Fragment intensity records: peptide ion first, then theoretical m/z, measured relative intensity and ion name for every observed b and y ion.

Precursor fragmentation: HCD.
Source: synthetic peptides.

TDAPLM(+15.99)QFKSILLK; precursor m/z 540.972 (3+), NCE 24
147.113 ... 2% = y1
217.082 ... 48% = b2
260.197 ... 2% = y2
288.119 ... 16% = b3
562.331 ... 3% = y9^2+
618.873 ... 9% = y10^2+
667.399 ... 100% = y11^2+
702.918 ... 88% = y12^2+
760.431 ... 21% = y13^2+

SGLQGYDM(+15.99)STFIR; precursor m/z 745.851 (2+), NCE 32
145.061 ... 7% = b2
175.119 ... 30% = y1
258.145 ... 44% = b3
288.203 ... 13% = y2
386.203 ... 10% = b4
435.271 ... 20% = y3
443.225 ... 7% = b5
524.742 ... 2% = y8^2+
536.319 ... 14% = y4
617.282 ... 5% = y10^2+
623.351 ... 29% = y5
673.824 ... 2% = y11^2+
721.315 ... 1% = b7
770.387 ... 23% = y6
885.413 ... 41% = y7
1048.477 ... 23% = y8
1105.498 ... 100% = y9
1233.557 ... 14% = y10

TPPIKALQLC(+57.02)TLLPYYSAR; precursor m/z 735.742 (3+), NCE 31
175.119 ... 3% = y1
199.108 ... 12% = b2
296.160 ... 1% = b3
333.188 ... 2% = y3
378.687 ... 16% = y6^2+
409.245 ... 3% = b4
425.263 ... 1% = b8^2+
435.229 ... 2% = y7^2+
481.805 ... 3% = b9^2+
496.251 ... 6% = y4
537.340 ... 1% = b5
561.821 ... 2% = b10^2+
608.377 ... 2% = b6
612.344 ... 4% = b11^2+
659.315 ... 6% = y5
668.886 ... 2% = b12^2+
721.461 ... 2% = b7
756.367 ... 100% = y6
849.519 ... 5% = b8
869.452 ... 22% = y7
982.536 ... 9% = y8
1004.058 ... 4% = y17^2+
1083.583 ... 9% = y9
1122.634 ... 2% = b10
1223.682 ... 2% = b11
1243.614 ... 5% = y10
1336.766 ... 1% = b12
1356.698 ... 2% = y11

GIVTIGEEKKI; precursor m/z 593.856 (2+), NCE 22
132.102 ... 4% = y1
171.113 ... 31% = b2
260.197 ... 25% = y2
270.181 ... 38% = b3
371.229 ... 35% = b4
388.292 ... 23% = y3
408.745 ... 3% = y7^2+
459.269 ... 39% = y8^2+
484.313 ... 13% = b5
508.803 ... 100% = y9^2+
517.334 ... 8% = y4
528.308 ... 25% = b10^2+
541.334 ... 3% = b6
565.345 ... 6% = y10^2+
646.377 ... 6% = y5
670.377 ... 4% = b7
703.398 ... 56% = y6
799.420 ... 7% = b8
816.483 ... 19% = y7
917.530 ... 39% = y8
927.515 ... 7% = b9
1016.599 ... 14% = y9
1055.609 ... 3% = b10

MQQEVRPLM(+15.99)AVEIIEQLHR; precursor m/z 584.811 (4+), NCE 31
156.593 ... 8% = y2^2+
175.119 ... 47% = y1
260.106 ... 73% = b2
312.178 ... 28% = y2
398.227 ... 22% = y6^2+
425.262 ... 28% = y3
454.769 ... 22% = y7^2+
519.291 ... 15% = y8^2+
553.320 ... 58% = y4
565.278 ... 15% = b9^2+
568.825 ... 10% = y9^2+
574.322 ... 8% = y14^3+
600.797 ... 22% = b10^2+
607.345 ... 27% = y15^3+
682.363 ... 100% = y5
693.046 ... 75% = y17^3+
714.852 ... 62% = b12^2+
721.375 ... 10% = b18^3+
735.732 ... 17% = y18^3+
771.394 ... 22% = b13^2+
795.447 ... 73% = y6
908.531 ... 27% = y7
910.514 ... 10% = y15^2+
982.514 ... 10% = b8
1037.574 ... 40% = y8
1129.549 ... 7% = b9

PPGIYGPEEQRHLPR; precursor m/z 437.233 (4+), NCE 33
175.119 ... 16% = y1
195.113 ... 3% = b2
252.134 ... 18% = b3
261.661 ... 2% = y4^2+
269.496 ... 1% = y6^3+
272.172 ... 26% = y2
339.712 ... 2% = y5^2+
365.218 ... 100% = b4
385.256 ... 9% = y3
387.876 ... 48% = y9^3+
403.741 ... 42% = y6^2+
406.883 ... 5% = y10^3+
468.262 ... 57% = y7^2+
522.315 ... 15% = y4
528.282 ... 18% = b5
532.783 ... 95% = y8^2+
550.290 ... 3% = y14^3+
581.310 ... 85% = y9^2+
585.303 ... 33% = b6
609.821 ... 92% = y10^2+
612.804 ... 3% = b11^2+
681.333 ... 4% = b12^2+
682.356 ... 3% = b7
691.352 ... 31% = y11^2+
747.894 ... 6% = y12^2+
776.405 ... 25% = y13^2+
811.398 ... 2% = b8

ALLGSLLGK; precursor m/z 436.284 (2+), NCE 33
147.113 ... 10% = y1
185.128 ... 56% = b2
204.134 ... 37% = y2
298.213 ... 2% = b3
317.218 ... 39% = y3
430.302 ... 9% = y4
517.334 ... 14% = y5
574.356 ... 92% = y6
687.440 ... 100% = y7
800.524 ... 3% = y8

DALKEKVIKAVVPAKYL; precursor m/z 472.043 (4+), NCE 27
132.102 ... 6% = y1
187.071 ... 8% = b2
295.165 ... 4% = y2
296.179 ... 88% = y5^2+
300.155 ... 2% = b3
345.713 ... 3% = y6^2+
392.732 ... 4% = b7^2+
399.252 ... 8% = b11^3+
432.275 ... 22% = b12^3+
449.274 ... 2% = b8^2+
464.626 ... 2% = b13^3+
494.297 ... 10% = y4
513.321 ... 5% = b9^2+
548.840 ... 10% = b10^2+
557.293 ... 2% = b5
567.034 ... 7% = y15^3+
591.350 ... 100% = y5
598.374 ... 55% = b11^2+
600.889 ... 6% = y11^2+
647.908 ... 31% = b12^2+
685.388 ... 3% = b6
690.419 ... 2% = y6
731.953 ... 1% = b14^2+
784.456 ... 1% = b7
897.540 ... 3% = b8

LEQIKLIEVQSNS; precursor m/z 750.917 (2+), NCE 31
220.093 ... 39% = y2
243.134 ... 50% = b2
307.125 ... 43% = y3
371.193 ... 100% = b3
435.183 ... 32% = y4
484.277 ... 43% = b4
533.829 ... 4% = b9^2+
534.252 ... 7% = y5
612.372 ... 14% = b5
725.456 ... 75% = b6
838.540 ... 54% = b7
967.582 ... 71% = b8
1017.557 ... 7% = y9
1066.651 ... 61% = b9
1130.642 ... 7% = y10
1194.709 ... 25% = b10
1281.741 ... 7% = b11

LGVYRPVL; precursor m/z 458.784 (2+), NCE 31
132.102 ... 6% = y1
171.113 ... 12% = b2
328.223 ... 6% = y3
343.703 ... 4% = b6^2+
484.324 ... 8% = y4
589.346 ... 3% = b5
647.388 ... 52% = y5
746.456 ... 30% = y6
785.467 ... 3% = b7
803.477 ... 100% = y7

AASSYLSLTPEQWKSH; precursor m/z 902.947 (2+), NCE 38
143.081 ... 63% = b2
156.077 ... 100% = y1
230.114 ... 31% = b3
243.109 ... 88% = y2
317.146 ... 12% = b4
371.204 ... 73% = y3
480.209 ... 15% = b5
557.283 ... 54% = y4
593.293 ... 6% = b6
685.342 ... 17% = y5
814.384 ... 8% = y6
911.437 ... 81% = y7
1012.485 ... 29% = y8
1125.569 ... 8% = y9
1212.601 ... 27% = y10
1325.685 ... 10% = y11

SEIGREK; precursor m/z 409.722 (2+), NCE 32
147.113 ... 4% = y1
217.082 ... 44% = b2
276.155 ... 2% = y2
301.685 ... 16% = y5^2+
366.206 ... 2% = y6^2+
432.257 ... 3% = y3
489.278 ... 74% = y4
543.289 ... 3% = b5
602.362 ... 100% = y5
672.331 ... 2% = b6
731.405 ... 10% = y6